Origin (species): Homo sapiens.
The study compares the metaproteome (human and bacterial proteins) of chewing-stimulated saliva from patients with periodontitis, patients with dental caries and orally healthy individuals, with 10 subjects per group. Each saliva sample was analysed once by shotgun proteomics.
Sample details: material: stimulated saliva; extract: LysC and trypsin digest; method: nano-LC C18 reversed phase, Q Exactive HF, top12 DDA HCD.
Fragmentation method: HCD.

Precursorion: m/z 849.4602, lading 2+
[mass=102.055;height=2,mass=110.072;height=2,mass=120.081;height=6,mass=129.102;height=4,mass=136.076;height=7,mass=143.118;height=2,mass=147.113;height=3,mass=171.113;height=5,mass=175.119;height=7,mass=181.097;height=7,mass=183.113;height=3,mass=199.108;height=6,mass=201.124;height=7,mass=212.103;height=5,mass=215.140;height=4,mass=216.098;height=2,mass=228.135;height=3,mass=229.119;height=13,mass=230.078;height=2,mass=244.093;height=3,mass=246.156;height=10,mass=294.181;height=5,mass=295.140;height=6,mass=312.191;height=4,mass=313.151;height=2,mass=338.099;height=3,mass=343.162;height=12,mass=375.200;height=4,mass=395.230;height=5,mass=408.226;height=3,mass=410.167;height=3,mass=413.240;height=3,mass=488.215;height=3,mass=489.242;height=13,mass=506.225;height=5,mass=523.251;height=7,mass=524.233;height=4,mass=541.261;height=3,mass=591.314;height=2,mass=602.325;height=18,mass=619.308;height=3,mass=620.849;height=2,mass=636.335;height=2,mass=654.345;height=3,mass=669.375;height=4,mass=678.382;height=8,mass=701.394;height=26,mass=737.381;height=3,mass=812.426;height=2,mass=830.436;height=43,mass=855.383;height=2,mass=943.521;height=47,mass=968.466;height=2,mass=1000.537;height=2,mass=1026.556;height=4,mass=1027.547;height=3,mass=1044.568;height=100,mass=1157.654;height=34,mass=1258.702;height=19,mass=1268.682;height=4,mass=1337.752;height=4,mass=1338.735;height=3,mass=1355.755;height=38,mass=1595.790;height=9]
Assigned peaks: y9 at 1044.568; y8 at 943.521; y7 at 830.436; y12 at 1355.755; y10 at 1157.654; y6 at 701.394; y11 at 1258.702; y5 at 602.325; b2 at 229.119; y4 at 489.242; b3 at 343.162; y2 at 246.156; y12^2+ at 678.382; y1 at 175.119; a2 at 201.124; internal PT-18 at 181.097; b5-18 at 523.251; internal PT at 199.108; internal NPT-18 at 295.140; internal PT-28 at 171.113; internal PTL-18 at 294.181; internal NP at 212.103; internal PTL at 312.191; y12-18 at 1337.752; y12-18^2+ at 669.375; b5-17 at 524.233; y9-18 at 1026.556; internal TL at 215.140; y3 at 375.200; b7-18 at 737.381; internal PTLT at 413.240; y9-17 at 1027.547; internal NE at 244.093; b5 at 541.261; b6 at 654.345; y12-17 at 1338.735; internal LN at 228.135; internal NPT at 313.151; y7-18 at 812.426; b6-18 at 636.335; internal DN at 230.078; y11-18^2+ at 620.849; internal NE-28 at 216.098; imm E at 102.055
Ranked matches:
- LDNPTLTLEVLNEAR, probability 99%
Mods: none; Calculated mass: 1696.8996 Da; Explained intensity: 87%; Backbone bonds with an ion: 13 of 14; From protein: Protein-glutamine gamma-glutamyltransferase E (TGM3, Q08188); Residues: 592-606